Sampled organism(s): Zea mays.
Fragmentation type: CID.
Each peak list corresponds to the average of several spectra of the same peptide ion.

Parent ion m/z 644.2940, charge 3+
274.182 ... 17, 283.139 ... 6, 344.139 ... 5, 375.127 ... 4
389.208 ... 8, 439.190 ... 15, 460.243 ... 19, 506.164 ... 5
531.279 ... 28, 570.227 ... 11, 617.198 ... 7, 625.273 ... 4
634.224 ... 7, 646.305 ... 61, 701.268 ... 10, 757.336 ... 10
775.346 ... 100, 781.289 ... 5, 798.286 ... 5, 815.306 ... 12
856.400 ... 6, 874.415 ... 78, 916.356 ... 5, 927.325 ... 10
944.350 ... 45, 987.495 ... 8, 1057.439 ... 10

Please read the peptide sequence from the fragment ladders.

Precursor (3+) at m/z 644.2940: neutral mass 1929.860 Da.

y-ion series, C-terminus onward, starting at 19.018 (water plus a proton):
y2 274.182: +255.164 = perhaps R + V (order unknown)
y3 389.208: +115.026 = D
y4 460.243: +71.035 = A
y5 531.279: +71.036 = A
y6 646.305: +115.026 = D
y7 775.346: +129.041 = E
y8 874.415: +99.069 = V
y9 987.495: +113.080 = L/I
The last y ion falls 943.37 short of MH+, which corresponds to an open gap

b series, read from the N-terminus, starting from a proton (1.007):
b? 439.190: +438.183 = an open gap
b? 570.227: +131.037 = M
b? 701.268: +131.041 = M
b? 815.306: +114.038 = N
b? 944.350: +129.044 = E
b? 1057.439: +113.089 = L/I

Result: <438.183>MMNELVEDAAD<255.164>, incomplete where a mass is shown. Mass does not tell L from I, so L stands for either.

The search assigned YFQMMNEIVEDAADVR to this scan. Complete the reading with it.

438.183 = YFQ (calculated 438.190)
255.164 = VR (calculated 255.170)
Its calculated mass is 1929.860 Da, and the precursor gives 1929.860.

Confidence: 0.99
Peak assignments:
775.346 → y7
874.415 → y8
646.305 → y6
944.350 → b7
531.279 → y5
460.243 → y4
274.182 → y2
439.190 → b3
815.306 → b6
570.227 → b4
1057.439 → b8
927.325 → b7-NH3
701.268 → b5
757.336 → y7-H2O
987.495 → y9
389.208 → y3
283.139 → a2
856.400 → y8-H2O
916.356 → a7
344.139 → int(VED)
506.164 → int(MMNE)
798.286 → b6-NH3
375.127 → int(MNE)